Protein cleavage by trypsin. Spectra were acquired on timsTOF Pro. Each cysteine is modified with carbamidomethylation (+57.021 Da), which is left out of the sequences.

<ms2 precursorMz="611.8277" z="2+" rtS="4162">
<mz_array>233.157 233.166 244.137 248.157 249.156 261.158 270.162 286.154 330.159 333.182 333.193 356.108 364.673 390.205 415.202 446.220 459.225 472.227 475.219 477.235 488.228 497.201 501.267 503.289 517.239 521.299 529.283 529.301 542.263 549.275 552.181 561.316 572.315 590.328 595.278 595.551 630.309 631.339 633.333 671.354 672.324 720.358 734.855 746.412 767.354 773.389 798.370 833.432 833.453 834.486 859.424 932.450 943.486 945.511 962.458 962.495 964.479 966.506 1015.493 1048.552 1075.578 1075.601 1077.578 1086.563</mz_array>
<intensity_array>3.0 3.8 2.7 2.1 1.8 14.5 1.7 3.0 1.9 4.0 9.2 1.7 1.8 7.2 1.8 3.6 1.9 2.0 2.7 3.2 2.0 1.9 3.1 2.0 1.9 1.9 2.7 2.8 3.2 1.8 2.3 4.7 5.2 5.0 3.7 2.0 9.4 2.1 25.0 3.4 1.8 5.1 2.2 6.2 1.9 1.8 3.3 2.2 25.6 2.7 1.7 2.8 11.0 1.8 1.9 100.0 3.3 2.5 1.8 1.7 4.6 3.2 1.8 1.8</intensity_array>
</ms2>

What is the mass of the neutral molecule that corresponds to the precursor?
Result 1221.641 Da; calc: (m/z − 1.00728) × 2.

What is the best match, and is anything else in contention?
FIESLSNVWK
Posterior probability: 99%

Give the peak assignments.
233.166 is a2+ | 261.158 is b2+ | 286.154 is internal-VW | 333.193 is y2+ | 390.205 is b3+ | 459.225 is b4-H2O+ | 477.235 is b4+ | 529.283 is y4-NH3+ | 572.315 is b5-H2O+ | 590.328 is b5+ | 633.333 is y5+ | 746.412 is y6+ | 773.389 is b7-H2O+ | 833.453 is y7+ | 962.495 is y8+ | 1075.578 is y9+